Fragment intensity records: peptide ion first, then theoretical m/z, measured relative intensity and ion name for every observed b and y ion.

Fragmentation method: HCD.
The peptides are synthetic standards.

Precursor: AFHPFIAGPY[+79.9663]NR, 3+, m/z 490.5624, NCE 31
175.119 10 y1
289.162 7 y2
315.126 100 y4^2+
343.637 63 y5^2+
356.172 40 b3
379.155 2 y6^2+
453.224 2 b4
532.192 29 y3
600.293 36 b5
629.244 57 y4
686.266 59 y5
713.377 29 b6
757.303 29 y6
784.414 7 b7
841.436 5 b8

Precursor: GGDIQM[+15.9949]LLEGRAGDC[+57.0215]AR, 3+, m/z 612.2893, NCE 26
115.050 2 b2
230.077 18 b3
343.161 11 b4
406.187 4 y3
431.701 23 y8^2+
471.220 4 b5
496.222 32 y9^2+
552.764 28 y10^2+
578.235 2 y5
609.306 32 y11^2+
618.255 6 b6
649.272 2 y6
682.824 62 y12^2+
715.341 13 b14^2+
731.339 10 b7
746.853 100 y13^2+
795.356 2 b15^2+
803.395 9 y14^2+
844.423 5 b8
860.909 5 y15^2+
973.466 2 b9

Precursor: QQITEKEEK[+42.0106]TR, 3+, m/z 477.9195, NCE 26
175.119 2 y1
257.124 5 b2
276.167 6 y2
416.730 24 y6^2+
446.272 11 y3
481.251 19 y7^2+
531.775 100 y8^2+
575.315 16 y4
588.317 63 y9^2+
652.346 4 y10^2+
704.357 21 y5
832.452 5 y6
961.495 2 y7

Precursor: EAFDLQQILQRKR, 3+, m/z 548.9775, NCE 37
175.119 29 y1
201.087 9 b2
294.190 2 y4^2+
303.214 5 y2
350.732 7 y5^2+
407.275 8 y6^2+
459.315 1 y3
471.304 26 y7^2+
535.333 56 y8^2+
587.374 2 y4
591.875 94 y9^2+
649.389 100 y10^2+
700.458 3 y5
722.923 52 y11^2+
758.441 10 y12^2+
813.542 2 y6
941.600 2 y7

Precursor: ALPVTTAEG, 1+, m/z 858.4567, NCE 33
185.128 28 b2
205.082 17 y2
276.119 37 y3
282.181 100 b3
377.167 13 y4
478.214 34 y5
482.297 15 b5
583.345 12 b6
654.382 10 b7
674.336 95 y7
783.425 4 b8

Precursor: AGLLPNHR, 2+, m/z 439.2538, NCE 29
129.066 1 b2
175.119 7 y1
242.150 33 b3
262.140 14 y4^2+
312.178 2 y2
318.682 8 y5^2+
355.234 1 b4
403.735 1 y7^2+
426.221 3 y3
523.274 100 y4
636.358 14 y5
749.442 2 y6
806.463 2 y7

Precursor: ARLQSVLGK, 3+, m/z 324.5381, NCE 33
147.113 37 y1
159.113 16 y3^2+
204.134 100 y2
228.146 41 b2
235.148 2 b4^2+
317.218 57 y3
341.230 22 b3
416.287 6 y4
469.288 23 b4
503.319 6 y5
556.320 23 b5
655.389 2 b6

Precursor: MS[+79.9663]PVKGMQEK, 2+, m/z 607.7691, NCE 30
147.113 36 y1
276.155 23 y2
299.046 23 b2
360.689 2 y6^2+
404.214 8 y3
458.750 95 y8^2+
495.167 5 b4
542.249 14 y9^2+
592.276 100 y5
720.371 77 y6
819.439 33 y7
916.492 44 y8